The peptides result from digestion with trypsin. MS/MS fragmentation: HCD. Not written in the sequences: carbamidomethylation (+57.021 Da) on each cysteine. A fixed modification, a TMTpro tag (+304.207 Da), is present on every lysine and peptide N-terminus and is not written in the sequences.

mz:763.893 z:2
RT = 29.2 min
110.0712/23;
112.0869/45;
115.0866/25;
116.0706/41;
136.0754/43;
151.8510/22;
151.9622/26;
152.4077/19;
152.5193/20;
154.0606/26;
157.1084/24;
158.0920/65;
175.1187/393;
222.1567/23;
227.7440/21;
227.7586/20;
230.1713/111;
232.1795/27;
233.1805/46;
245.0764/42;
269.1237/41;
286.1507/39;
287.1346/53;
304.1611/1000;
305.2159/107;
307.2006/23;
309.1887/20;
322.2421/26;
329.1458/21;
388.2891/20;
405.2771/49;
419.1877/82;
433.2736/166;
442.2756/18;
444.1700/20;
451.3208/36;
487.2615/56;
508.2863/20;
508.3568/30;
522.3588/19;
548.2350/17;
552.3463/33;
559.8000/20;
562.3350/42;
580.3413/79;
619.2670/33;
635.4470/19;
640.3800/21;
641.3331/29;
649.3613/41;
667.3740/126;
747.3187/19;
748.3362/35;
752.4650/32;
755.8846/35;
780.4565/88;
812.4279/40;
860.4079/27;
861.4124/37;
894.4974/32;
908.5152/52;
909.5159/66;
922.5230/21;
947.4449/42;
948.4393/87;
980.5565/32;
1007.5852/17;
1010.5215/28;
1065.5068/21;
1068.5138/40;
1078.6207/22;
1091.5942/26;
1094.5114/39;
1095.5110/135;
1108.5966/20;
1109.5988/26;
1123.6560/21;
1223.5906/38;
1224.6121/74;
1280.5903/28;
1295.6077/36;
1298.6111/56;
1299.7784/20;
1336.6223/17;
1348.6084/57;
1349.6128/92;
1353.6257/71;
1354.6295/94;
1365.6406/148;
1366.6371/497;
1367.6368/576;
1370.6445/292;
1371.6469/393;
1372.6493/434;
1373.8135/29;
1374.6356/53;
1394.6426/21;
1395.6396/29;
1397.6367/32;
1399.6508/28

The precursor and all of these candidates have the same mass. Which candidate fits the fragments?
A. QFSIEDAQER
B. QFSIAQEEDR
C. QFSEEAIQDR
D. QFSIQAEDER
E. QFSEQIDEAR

D
Matched b and y ion counts: 11 for A, 12 for B, 8 for C, 15 for D and 7 for E.

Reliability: firm, 99%
Peak labels:
175.1187	y1
304.1611	y2
419.1877	y3
548.2350	y4
619.2670	y5
747.3187	y6
860.4079	y7
947.4449	y8
1094.5114	y9
433.2736	b1
580.3413	b2
667.3740	b3
780.4565	b4
908.5152	b5
1108.5966	b7
157.1084	y1-H2O
158.0920	y1-NH3
286.1507	y2-H2O
287.1346	y2-NH3
562.3350	b2-H2O
649.3613	b3-H2O
405.2771	a1
552.3463	a2
752.4650	a4
329.1458	int(QAE)
444.1700	int(QAED)
112.0869	Imm-R-NH3
305.2159	tag ion
1109.5988	b7 M+1